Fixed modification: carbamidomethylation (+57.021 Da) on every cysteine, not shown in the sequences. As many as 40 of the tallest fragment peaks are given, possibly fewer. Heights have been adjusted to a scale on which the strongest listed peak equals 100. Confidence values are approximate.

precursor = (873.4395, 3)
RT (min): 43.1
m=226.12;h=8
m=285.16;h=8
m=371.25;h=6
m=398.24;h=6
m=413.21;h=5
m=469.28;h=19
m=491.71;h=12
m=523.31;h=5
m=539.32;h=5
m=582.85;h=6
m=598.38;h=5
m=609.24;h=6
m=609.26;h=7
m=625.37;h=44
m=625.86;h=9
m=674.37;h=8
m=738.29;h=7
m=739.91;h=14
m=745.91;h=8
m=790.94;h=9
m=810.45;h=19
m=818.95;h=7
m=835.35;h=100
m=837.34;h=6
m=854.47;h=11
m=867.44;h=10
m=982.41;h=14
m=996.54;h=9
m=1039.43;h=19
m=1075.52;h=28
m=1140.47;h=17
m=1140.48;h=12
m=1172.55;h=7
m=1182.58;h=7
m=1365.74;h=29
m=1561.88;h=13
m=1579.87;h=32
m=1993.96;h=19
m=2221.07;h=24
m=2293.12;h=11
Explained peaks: 609.24 -> y5 | 738.29 -> y6 | 835.35 -> y7 | 982.41 -> y8 | 491.71 -> y8^2 | 1039.43 -> y9 | 1140.48 -> y10 | 1993.96 -> y18 | 1075.52 -> y20^2 | 2221.07 -> y21 | 398.24 -> b5 | 469.28 -> b6 | 625.37 -> b8 | 625.86 -> b14^2 | 1365.74 -> b15 | 739.91 -> b16^2 | 1579.87 -> b17 | 818.95 -> b18^2 | 674.37 -> b15-H2O^2 | 1561.88 -> b17-H2O | 810.45 -> b18-NH3^2 | 996.54 -> b21-H2O^2 | 867.44 -> prec-H2O^3 | 539.32 -> internal PVKDV
Rank 1: AAIAAAGVPVKDVSDLTGFPEMMDGR (90%)
Theoretical neutral mass: 2617.2880 Da | Share of listed intensity explained: 78% | Cleavages seen: 11 of 25 | Protein: Bifunctional purine biosynthesis protein PurH (purH, Q9ABY4) | Position in protein: 51-76 | Species: Caulobacter vibrioides | Neutral mass: 2617.297 Da | Order not fixed by the main ion series: A1-A5, G7-V8, P9-S14, M22-R26

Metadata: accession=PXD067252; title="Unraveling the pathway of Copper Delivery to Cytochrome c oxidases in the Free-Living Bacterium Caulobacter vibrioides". The specimen is from Caulobacter vibrioides NA1000. Experimental condition: strain: NA1000; material: whole cells. Digestion of the proteins employed trypsin. Measured on timsTOF Pro.